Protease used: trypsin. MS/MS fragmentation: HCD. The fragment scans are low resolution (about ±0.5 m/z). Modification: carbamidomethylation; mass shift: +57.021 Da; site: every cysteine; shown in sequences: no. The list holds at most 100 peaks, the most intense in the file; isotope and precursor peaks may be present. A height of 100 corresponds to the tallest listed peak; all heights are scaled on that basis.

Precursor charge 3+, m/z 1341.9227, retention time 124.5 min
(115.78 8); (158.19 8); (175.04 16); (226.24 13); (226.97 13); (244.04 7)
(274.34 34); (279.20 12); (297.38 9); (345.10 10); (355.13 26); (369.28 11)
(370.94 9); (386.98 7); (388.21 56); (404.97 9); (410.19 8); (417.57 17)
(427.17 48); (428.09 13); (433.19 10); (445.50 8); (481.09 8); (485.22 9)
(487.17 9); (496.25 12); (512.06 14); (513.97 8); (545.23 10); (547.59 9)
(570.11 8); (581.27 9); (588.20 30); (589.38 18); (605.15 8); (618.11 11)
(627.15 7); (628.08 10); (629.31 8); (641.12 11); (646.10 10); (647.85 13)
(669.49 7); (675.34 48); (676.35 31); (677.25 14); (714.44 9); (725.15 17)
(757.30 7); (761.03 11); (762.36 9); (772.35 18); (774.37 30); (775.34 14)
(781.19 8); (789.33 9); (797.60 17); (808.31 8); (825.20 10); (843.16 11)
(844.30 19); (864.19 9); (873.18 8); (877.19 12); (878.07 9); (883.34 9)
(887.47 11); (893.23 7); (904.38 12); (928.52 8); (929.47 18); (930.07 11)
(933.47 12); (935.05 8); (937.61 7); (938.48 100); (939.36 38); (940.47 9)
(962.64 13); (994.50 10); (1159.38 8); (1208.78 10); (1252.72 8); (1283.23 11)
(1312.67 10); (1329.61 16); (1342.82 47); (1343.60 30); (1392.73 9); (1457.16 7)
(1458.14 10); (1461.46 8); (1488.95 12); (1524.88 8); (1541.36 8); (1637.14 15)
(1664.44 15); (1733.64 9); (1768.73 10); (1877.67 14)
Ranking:
#1 ENDSSEEVDVFQGSSPVDDIPQEETEEEEVSTVNVR (0.90)
Modifications: none
Elemental formula: C165H255N43O74
Error: -1.2 ppm
Matched intensity: 23%
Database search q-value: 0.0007
Order taken from the database: E1-N2, D3-P16, V17-D19, I20-E23, E24-E26
Peak assignments:
mz,ion
158.19,y1-NH3
175.04,y1
226.97,b2-NH3
244.04,b2
274.34,y2
388.21,y3
487.17,y4
581.27,y10++
588.20,y5
675.34,y6
757.30,y7-NH3
761.03,y13++
774.37,y7
775.34,y7 isotope
873.18,b8-NH3
994.50,y17++
1159.38,y20++
1252.72,b23++